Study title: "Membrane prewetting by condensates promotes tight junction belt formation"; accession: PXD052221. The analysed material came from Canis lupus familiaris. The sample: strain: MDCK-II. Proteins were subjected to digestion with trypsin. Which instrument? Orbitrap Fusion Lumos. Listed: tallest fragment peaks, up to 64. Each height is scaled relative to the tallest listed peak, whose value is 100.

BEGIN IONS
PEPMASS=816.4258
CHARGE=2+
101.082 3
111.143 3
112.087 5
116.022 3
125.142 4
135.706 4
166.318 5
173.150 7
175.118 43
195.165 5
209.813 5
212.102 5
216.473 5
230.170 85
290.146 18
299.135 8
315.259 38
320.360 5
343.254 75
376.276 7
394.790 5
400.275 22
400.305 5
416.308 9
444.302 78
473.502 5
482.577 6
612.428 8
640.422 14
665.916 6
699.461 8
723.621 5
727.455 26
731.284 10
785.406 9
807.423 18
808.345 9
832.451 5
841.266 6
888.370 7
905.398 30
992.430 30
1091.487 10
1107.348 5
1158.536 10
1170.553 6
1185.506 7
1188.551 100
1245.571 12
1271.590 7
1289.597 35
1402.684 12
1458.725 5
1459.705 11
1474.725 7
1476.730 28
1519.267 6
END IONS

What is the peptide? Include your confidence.
1) (+229.16)-LTPVSPGGSSTEDR: 99%

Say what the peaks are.
112.087 (imm R-NH3), 175.118 (y1), 212.102 (int PGG), 230.170 (cleaved tag), 290.146 (y2), 299.135 (int SPGG), 315.259 (a1), 343.254 (b1), 416.308 (a2), 444.302 (b2), 612.428 (a4), 640.422 (b4), 699.461 (a5), 727.455 (b5), 807.423 (precursor-H2O²⁺), 808.345 (y8), 888.370 (y9-NH3), 905.398 (y9), 992.430 (y10), 1091.487 (y11), 1188.551 (y12), 1271.590 (y13-H2O), 1289.597 (y13)

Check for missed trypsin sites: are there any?
No site was missed.